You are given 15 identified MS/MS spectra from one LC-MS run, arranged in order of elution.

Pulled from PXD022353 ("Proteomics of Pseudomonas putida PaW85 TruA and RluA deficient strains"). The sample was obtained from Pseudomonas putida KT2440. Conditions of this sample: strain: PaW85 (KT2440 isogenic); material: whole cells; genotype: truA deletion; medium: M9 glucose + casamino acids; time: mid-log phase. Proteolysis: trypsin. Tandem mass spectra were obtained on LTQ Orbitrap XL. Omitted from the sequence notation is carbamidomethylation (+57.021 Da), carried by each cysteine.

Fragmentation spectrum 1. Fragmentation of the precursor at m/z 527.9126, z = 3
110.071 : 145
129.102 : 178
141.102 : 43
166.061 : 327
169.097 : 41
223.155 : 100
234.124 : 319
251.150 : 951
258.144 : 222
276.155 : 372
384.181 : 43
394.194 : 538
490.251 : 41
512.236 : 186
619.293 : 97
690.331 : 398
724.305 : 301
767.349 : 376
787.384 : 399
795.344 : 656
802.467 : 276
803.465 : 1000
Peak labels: [(276.155, "y2 +EK"), (490.251, "y4 +VD"), (619.293, "y5 +E"), (690.331, "y6 +A"), (787.384, "y7 +P"), (394.194, "y7++"), (724.305, "b6"), (795.344, "b7 +A"), (129.102, "y1-H2O"), (258.144, "y2-H2O"), (767.349, "a7"), (141.102, "internal AP-CO"), (169.097, "internal AP"), (512.236, "internal PAEVD")]
Assignment: MYRTDGAPAEVDEK
Match probability: 90%
Mods: none | Elemental formula: C66H104N18O25S | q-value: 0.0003 | From protein: Enoyl-[acyl-carrier-protein] reductase [NADH] (fabV, Q88E33) | Measured neutral mass: 1580.716 Da | Order not fixed by the main ion series: M1-G6, V11-D12, E13-K14

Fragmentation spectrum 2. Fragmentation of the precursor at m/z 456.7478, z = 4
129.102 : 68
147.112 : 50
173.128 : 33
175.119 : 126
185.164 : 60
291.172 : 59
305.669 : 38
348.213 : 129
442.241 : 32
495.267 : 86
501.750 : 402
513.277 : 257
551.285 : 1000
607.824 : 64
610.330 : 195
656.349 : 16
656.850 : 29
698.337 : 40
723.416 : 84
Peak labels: [(175.119, "y1 +R"), (501.750, "y8++"), (551.285, "y9++ +V"), (607.824, "y10++ +L"), (656.349, "y11++ +P"), (513.277, "b5"), (610.330, "b6 +P"), (305.669, "b6++"), (723.416, "b7 +L"), (495.267, "b5-H2O"), (442.241, "internal GRID")]
Assignment: AGRIDPLVGREQEVER
Match probability: 90%
Mods: none | Elemental formula: C76H130N26O26 | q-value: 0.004 | From protein: ATP-dependent serine protease (clpA, Q88FS5) | Measured neutral mass: 1822.962 Da | Order not fixed by the main ion series: A1-D5, G9-E15

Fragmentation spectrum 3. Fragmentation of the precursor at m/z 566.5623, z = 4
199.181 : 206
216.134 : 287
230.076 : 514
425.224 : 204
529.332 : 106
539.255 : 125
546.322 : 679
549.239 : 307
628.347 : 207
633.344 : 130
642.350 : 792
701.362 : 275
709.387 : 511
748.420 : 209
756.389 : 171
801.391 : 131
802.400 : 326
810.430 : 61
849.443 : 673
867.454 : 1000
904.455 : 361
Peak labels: [(546.322, "y5"), (709.387, "y6 +Y"), (810.430, "y7 +T"), (867.454, "y8 +G"), (216.134, "b2 +SK"), (529.332, "b5 +TVI"), (642.350, "b13++"), (849.443, "y8-H2O"), (425.224, "y8-H2O++"), (633.344, "b13-H2O++")]
Assignment: SKTVINSDKAPAAIGTYSQAIK
Match probability: 90%
Mods: none | Elemental formula: C99H167N27O33 | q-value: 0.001 | From protein: Aminoacrylate/iminopropionate hydrolase/deaminase (ridA, Q88C80) | Measured neutral mass: 2262.220 Da | Order not fixed by the main ion series: S1-K2, T3-I5, N6-A13, S18-K22

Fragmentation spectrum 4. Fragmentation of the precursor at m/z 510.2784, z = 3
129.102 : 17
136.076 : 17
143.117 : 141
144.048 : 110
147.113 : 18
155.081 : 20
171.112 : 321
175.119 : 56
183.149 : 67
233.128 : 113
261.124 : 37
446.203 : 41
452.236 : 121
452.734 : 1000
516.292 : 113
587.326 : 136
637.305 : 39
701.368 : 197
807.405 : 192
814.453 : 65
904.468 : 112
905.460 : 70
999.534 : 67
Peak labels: [(175.119, "y1 +R"), (516.292, "y4 +NQV"), (701.368, "y6 +NA"), (814.453, "y7 +L"), (999.534, "y9 +GQ"), (171.112, "b2 +VA"), (587.326, "b6"), (143.117, "a2"), (446.203, "internal PYGQ"), (136.076, "Imm-Y")]
Assignment: VAVPYGQLNANQVR
Match probability: 99%
Mods: none | Elemental formula: C67H109N21O20 | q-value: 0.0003 | From protein: Sulphite reductase hemoprotein, beta subunit (cysI, Q88KB9) | Measured neutral mass: 1527.813 Da | Order not fixed by the main ion series: V1-A2, V3-Y5, N9-A10, N11-V13

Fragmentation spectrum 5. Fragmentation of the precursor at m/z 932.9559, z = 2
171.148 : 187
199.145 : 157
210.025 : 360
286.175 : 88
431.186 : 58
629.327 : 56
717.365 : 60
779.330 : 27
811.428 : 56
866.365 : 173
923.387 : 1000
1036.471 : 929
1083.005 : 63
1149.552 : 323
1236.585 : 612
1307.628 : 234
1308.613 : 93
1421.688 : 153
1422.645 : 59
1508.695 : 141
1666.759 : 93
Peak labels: [(779.330, "y6"), (866.365, "y7 +S"), (923.387, "y8 +G"), (1036.471, "y9 +I"), (1149.552, "y10 +I"), (1236.585, "y11 +S"), (1307.628, "y12 +A"), (1508.695, "y14 +SN"), (1666.759, "y16 +SA"), (199.145, "b2 +VV"), (286.175, "b3 +S"), (629.327, "b7"), (811.428, "b9-H2O"), (171.148, "a2")]
Assignment: VVSASNASIIGSEEQSMR
Match probability: 99%
Mods: none | Elemental formula: C75H129N23O30S | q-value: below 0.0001 | From protein: Methyl-accepting chemotaxis protein McpA (mcpA, Q88KP1) | Measured neutral mass: 1863.897 Da | Order not fixed by the main ion series: S5-N6, E13-R18

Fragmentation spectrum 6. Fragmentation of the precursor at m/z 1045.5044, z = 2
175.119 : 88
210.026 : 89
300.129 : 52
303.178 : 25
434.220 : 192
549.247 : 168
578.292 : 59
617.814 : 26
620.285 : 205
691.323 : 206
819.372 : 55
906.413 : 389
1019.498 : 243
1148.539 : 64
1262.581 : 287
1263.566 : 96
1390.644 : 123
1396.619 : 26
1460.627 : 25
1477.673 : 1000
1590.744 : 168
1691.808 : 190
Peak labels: [(175.119, "y1 +R"), (303.178, "y2 +Q"), (434.220, "y3 +M"), (549.247, "y4 +D"), (620.285, "y5 +A"), (691.323, "y6 +A"), (906.413, "y8 +SQ"), (1019.498, "y9 +L"), (1148.539, "y10 +E"), (1262.581, "y11 +N"), (1390.644, "y12 +Q"), (1477.673, "y13 +S"), (1691.808, "y15 +TI"), (300.129, "internal NGQ")]
Assignment: VNGQTISQNELSQAADMQR
Match probability: 99%
Mods: none | Elemental formula: C83H140N28O33S | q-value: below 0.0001 | From protein: Periplasmic chaperone PpiD (PP_2304, Q88KI6) | Measured neutral mass: 2088.994 Da | Order not fixed by the main ion series: V1-Q4, T5-I6, S12-Q13

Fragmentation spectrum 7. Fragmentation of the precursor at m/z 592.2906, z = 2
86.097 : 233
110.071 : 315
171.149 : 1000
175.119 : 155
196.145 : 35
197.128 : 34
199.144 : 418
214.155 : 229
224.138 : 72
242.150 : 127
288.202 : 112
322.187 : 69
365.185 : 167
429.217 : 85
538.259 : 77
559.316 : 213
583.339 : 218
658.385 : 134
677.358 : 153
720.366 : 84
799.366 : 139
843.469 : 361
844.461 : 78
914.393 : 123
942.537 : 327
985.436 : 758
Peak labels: [(175.119, "y1 +R"), (322.187, "y2 +F"), (538.259, "y4 +SE"), (799.366, "y6 +NF"), (914.393, "y7 +D"), (985.436, "y8 +A"), (199.144, "b2 +VV"), (171.149, "a2")]
Assignment: VVADNFSEFR
Match probability: 99%
Mods: none | Elemental formula: C53H78N14O17 | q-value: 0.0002 | From protein: Glycosyl transferase (PP_1786, Q88LZ0) | Measured neutral mass: 1182.567 Da | Order not fixed by the main ion series: N5-F6, S7-E8

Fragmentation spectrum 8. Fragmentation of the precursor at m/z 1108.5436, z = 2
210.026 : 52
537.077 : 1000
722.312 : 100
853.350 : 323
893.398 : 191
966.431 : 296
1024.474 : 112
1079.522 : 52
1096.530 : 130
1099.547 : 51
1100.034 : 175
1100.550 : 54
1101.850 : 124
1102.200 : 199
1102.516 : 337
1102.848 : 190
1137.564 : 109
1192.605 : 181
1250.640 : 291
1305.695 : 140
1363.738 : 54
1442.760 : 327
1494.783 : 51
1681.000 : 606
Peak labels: [(722.312, "y6"), (853.350, "y7 +M"), (966.431, "y8 +I"), (1079.522, "y9 +I"), (1192.605, "y10 +L"), (1305.695, "y11 +L"), (1442.760, "y12 +H"), (1024.474, "b9"), (1137.564, "b10 +L"), (1250.640, "b11 +I"), (1363.738, "b12 +I"), (1494.783, "b13 +M"), (893.398, "b8-H2O"), (1099.547, "p-H2O++"), (1100.034, "p-NH3++")]
Assignment: AMQEEGKHLLIIMNEMNSK
Match probability: 90%
Mods: none | Elemental formula: C93H158N26O30S3 | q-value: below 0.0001 | From protein: Uncharacterized protein (PP_5737, A0A140FWU0) | Measured neutral mass: 2215.073 Da | Order not fixed by the main ion series: A1-K7, N14-K19

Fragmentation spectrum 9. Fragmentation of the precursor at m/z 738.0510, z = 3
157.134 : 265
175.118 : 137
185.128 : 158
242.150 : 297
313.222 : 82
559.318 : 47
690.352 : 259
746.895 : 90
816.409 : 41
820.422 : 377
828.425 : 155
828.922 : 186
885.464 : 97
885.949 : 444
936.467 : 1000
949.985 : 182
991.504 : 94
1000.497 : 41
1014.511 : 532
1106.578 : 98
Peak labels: [(175.118, "y1 +R"), (690.352, "y11++"), (746.895, "y12++ +L"), (820.422, "y13++ +F"), (885.949, "y14++ +M"), (936.467, "y15++ +T"), (1014.511, "y17++ +GV"), (185.128, "b2 +AL"), (242.150, "b3 +G"), (157.134, "a2"), (1106.578, "p++")]
Assignment: ALGVTMFLPEEDRYSLSKR
Match probability: 90%
Mods: none | Elemental formula: C98H158N26O30S | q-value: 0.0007 | From protein: ATP-dependent zinc metalloprotease FtsH (ftsH, Q88DV1) | Measured neutral mass: 2211.131 Da | Order not fixed by the main ion series: A1-L2, P9-K18

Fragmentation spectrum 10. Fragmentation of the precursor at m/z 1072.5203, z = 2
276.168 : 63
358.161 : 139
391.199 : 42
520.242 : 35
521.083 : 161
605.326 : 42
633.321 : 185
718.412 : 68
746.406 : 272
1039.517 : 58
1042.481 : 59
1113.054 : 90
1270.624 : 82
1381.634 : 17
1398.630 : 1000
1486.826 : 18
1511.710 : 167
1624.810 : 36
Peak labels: [(1042.481, "y9"), (1398.630, "y12 +PMQ"), (1511.710, "y13 +I"), (1624.810, "y14 +I"), (276.168, "b2 +FK"), (391.199, "b3 +D"), (520.242, "b4 +E"), (633.321, "b5 +I"), (746.406, "b6 +I"), (1381.634, "y12-NH3"), (605.326, "a5"), (718.412, "a6"), (358.161, "internal DEI")]
Assignment: FKDEIIPMQGYDENGFLK
Match probability: 90%
Mods: none | Elemental formula: C98H146N22O30S | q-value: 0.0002 | From protein: 3-ketoacyl-CoA thiolase (fadA, Q88L01) | Measured neutral mass: 2143.026 Da | Order not fixed by the main ion series: F1-K2, P7-Q9, G10-K18

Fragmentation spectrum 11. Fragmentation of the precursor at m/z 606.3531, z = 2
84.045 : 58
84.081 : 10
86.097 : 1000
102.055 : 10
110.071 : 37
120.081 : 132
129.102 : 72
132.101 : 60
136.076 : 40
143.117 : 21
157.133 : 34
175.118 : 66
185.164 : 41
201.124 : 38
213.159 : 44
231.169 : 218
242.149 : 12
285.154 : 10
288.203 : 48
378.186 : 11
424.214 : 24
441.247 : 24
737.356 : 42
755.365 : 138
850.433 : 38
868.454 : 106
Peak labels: [(132.101, "y1 +I"), (231.169, "y2 +V"), (441.247, "b5"), (755.365, "b8 +QAD"), (868.454, "b9 +L"), (213.159, "y2-H2O"), (424.214, "b5-NH3"), (737.356, "b8-H2O"), (850.433, "b9-H2O"), (242.149, "internal LQ"), (84.045, "Imm-Q-NH3"), (86.097, "Imm-L/I")]
Assignment: QAGALQADLIVI
Match probability: 90%
Mods: none | Elemental formula: C54H94N14O17 | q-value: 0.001 | From protein: Flagellar P-ring protein (flgI, Q88ES0) | Measured neutral mass: 1210.692 Da | Order not fixed by the main ion series: Q1-L5, Q6-D8

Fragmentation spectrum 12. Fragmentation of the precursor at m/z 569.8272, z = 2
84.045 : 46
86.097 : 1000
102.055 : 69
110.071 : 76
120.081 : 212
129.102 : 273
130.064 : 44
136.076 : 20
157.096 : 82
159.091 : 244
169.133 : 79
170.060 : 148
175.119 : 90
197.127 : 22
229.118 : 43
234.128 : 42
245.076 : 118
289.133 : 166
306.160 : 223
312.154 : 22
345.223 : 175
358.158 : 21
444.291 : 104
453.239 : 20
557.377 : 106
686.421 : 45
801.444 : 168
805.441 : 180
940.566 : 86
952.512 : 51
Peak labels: [(175.119, "y1 +R"), (345.223, "y3 +AV"), (444.291, "y4 +V"), (557.377, "y5 +L"), (686.421, "y6 +E"), (801.444, "y7 +D"), (453.239, "b4"), (84.045, "a1"), (197.127, "a2"), (229.118, "internal ID"), (245.076, "internal DE"), (358.158, "internal IDE"), (86.097, "Imm-L/I"), (102.055, "Imm-E")]
Assignment: [-17.0265]-QLIDELVAVR
Match probability: 99%
Mods: cyclisation to pyroglutamate on the N-terminus | Elemental formula: C51H87N13O16 | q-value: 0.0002 | From protein: DNA-directed RNA polymerase subunit beta (rpoB, Q88QP2) | Measured neutral mass: 1137.640 Da | Order not fixed by the main ion series: Q1-I3, A8-V9

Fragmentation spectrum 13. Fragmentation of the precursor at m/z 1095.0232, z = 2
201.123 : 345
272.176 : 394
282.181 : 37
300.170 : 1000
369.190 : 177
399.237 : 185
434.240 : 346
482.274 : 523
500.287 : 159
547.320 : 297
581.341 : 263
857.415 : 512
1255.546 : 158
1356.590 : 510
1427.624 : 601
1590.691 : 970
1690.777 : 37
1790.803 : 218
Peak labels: [(434.240, "y3 +WTK"), (547.320, "y4 +I"), (1255.546, "y10"), (1356.590, "y11 +T"), (1427.624, "y12 +A"), (1590.691, "y13 +Y"), (1790.803, "y15 +TV"), (300.170, "b2 +LW"), (399.237, "b3 +V"), (500.287, "b4 +T"), (482.274, "b4-H2O"), (581.341, "b5-H2O"), (272.176, "a2"), (201.123, "internal VT")]
Assignment: LWVTVYATDDEAYDIWTK
Match probability: 99%
Mods: none | Elemental formula: C103H145N21O32 | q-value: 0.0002 | From protein: Alanine--tRNA ligase (alaS, Q88EI8) | Measured neutral mass: 2188.032 Da | Order not fixed by the main ion series: L1-W2, D9-D14, W16-K18

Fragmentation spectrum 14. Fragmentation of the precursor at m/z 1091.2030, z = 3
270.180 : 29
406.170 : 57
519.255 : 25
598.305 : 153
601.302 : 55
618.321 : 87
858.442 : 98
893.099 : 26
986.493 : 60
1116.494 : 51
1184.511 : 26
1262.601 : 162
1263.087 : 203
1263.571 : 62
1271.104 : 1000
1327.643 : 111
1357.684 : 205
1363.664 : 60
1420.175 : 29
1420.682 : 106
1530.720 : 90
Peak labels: [(598.305, "y5"), (1357.684, "y12"), (1116.494, "y19++"), (1271.104, "y22++ +PLV"), (1327.643, "y23++ +L"), (1420.175, "y25++ +NA"), (270.180, "b3 +VLG"), (618.321, "b6 +YNA"), (601.302, "b6-NH3"), (406.170, "internal GYNA")]
Assignment: VLGYNALPLVSCDFNHNPLSSIFDANHTR
Match probability: 90%
Mods: only the fixed ones | Elemental formula: C145H219N41O44S | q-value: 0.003 | From protein: Glyceraldehyde-3-phosphate dehydrogenase (gapA, Q88P44) | Measured neutral mass: 3270.587 Da | Order not fixed by the main ion series: V1-G3, N5-A6, P8-V10, S11-N17, P18-D24, A25-R29

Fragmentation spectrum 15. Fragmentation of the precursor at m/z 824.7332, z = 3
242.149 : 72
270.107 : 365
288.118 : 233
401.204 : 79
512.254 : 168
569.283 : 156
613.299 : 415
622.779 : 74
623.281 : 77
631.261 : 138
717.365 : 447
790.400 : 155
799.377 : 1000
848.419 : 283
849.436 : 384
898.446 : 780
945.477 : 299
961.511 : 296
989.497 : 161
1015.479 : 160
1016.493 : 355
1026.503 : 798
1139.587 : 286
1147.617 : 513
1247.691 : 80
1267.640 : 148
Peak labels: [(512.254, "y4"), (613.299, "y5 +T"), (799.377, "y6 +W"), (898.446, "y7 +V"), (1026.503, "y8 +Q"), (1139.587, "y9 +L"), (1267.640, "y11 +GA"), (631.261, "b6"), (790.400, "y15-H2O++"), (622.779, "b13-H2O++"), (1015.479, "b20-H2O++"), (242.149, "internal LQ"), (623.281, "b13-H2O++ M+1")]
Assignment: DDNGKTPFTGATGALQVWTSFMK
Match probability: 90%
Mods: none | Elemental formula: C110H166N28O35S | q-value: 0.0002 | From protein: Penicillin-binding protein 1B (mrcB, Q88DY5) | Measured neutral mass: 2471.178 Da | Order not fixed by the main ion series: D1-T6, P7-T12, G13-A14, S20-K23